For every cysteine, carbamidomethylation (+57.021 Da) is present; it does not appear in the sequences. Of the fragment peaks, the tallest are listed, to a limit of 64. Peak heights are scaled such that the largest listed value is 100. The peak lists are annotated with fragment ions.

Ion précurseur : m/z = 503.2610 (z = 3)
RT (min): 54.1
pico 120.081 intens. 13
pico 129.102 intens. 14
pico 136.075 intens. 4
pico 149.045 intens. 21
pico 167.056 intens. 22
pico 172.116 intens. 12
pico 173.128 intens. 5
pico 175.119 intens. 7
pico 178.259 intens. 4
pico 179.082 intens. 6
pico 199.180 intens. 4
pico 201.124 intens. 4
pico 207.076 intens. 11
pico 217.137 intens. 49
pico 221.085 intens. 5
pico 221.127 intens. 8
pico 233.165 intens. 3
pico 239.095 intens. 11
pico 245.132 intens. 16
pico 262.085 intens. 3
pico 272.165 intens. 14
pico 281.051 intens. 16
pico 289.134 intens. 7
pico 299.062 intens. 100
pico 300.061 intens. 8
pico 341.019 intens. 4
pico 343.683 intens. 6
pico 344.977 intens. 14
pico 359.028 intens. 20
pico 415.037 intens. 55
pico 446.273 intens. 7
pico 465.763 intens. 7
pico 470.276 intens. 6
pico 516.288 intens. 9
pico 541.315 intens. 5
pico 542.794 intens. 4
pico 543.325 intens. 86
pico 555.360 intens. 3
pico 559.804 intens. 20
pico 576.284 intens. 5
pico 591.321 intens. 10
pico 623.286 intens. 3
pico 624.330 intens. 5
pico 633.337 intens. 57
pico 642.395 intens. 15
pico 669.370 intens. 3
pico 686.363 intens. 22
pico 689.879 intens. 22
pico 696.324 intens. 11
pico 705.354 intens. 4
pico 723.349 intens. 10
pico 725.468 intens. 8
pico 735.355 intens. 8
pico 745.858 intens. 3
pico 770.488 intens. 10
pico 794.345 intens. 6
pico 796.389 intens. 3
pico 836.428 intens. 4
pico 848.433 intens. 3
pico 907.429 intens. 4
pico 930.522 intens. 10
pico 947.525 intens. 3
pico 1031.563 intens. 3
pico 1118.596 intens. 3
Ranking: unknown

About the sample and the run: The specimen is from Mus musculus. Sample details: material: kidney; time: adult; extract: 80S ribosome (monosome) proteins. The proteins were cleaved with trypsin. Fragmentation by HCD; spectra measured on Orbitrap Fusion Lumos.